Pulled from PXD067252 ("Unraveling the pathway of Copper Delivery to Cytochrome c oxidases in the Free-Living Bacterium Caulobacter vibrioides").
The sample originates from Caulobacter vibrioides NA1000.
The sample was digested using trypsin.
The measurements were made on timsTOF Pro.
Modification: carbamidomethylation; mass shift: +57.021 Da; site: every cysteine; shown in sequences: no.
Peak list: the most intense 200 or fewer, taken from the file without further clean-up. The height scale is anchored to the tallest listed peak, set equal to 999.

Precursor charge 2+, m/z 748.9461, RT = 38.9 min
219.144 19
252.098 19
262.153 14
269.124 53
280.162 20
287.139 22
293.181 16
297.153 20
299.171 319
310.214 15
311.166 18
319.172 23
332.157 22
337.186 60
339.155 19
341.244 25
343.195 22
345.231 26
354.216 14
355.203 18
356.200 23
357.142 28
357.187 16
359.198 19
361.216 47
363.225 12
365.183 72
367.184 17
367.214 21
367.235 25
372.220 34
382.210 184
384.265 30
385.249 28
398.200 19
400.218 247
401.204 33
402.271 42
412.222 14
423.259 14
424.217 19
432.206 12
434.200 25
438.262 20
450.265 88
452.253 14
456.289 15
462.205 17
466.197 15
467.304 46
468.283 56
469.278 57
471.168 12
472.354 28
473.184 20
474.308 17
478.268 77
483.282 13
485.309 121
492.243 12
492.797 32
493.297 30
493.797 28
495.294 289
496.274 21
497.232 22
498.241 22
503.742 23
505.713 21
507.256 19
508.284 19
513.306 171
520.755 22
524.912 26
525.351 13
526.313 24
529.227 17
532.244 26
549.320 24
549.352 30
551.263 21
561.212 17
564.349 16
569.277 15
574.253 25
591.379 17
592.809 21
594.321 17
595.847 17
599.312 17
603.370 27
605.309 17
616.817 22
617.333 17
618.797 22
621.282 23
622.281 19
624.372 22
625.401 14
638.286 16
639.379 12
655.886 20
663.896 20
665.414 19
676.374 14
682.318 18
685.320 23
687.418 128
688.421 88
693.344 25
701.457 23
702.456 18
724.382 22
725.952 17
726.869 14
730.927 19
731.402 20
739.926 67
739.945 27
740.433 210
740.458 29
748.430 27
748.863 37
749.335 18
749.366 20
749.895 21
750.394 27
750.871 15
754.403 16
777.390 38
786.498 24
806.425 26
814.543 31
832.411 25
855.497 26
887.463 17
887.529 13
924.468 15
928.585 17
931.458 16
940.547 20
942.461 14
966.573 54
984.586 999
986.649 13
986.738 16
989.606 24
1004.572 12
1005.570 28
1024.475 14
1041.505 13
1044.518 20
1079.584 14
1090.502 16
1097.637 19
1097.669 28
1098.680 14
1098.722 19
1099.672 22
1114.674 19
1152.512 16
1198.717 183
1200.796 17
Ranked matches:
- LGQTLPTVNVISVR - very strong, 99%
Modifications: none
Molecular formula: C66H117N19O20
Calculated monoisotopic mass: 1495.8722 Da
Precursor error: +3.6 ppm
Matched intensity: 52%
Cleavages seen: 9 of 13
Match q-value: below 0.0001
Species: Caulobacter vibrioides
Precursor neutral mass: 1495.878 Da
Order taken from the database: L1-G2, N9-V10, S12-R14
Peak identities: 299.171: b3+, 361.216: y3+, 382.210: b4-H2O+, 400.218: b4+, 412.222: internal-PTVN, 456.289: y4-H2O+, 474.308: y4+, 485.309: a5+, 492.797: y9++, 493.297: y9++ 13C, 493.797: y9++ 13C2, 495.294: b5-H2O+, 496.274: b5-NH3+, 513.306: b5+, 624.372: internal-PTVNVI, 663.896: y12++, 687.418: y6+, 688.421: y6+ 13C, 739.945: precursor-H2O++, 740.433: precursor-NH3++, 786.498: y7+, 887.529: y8+, 966.573: y9-H2O+, 984.586: y9+, 1005.570: b10-H2O+, 1097.669: y10+, 1098.680: y10+ 13C, 1198.717: y11+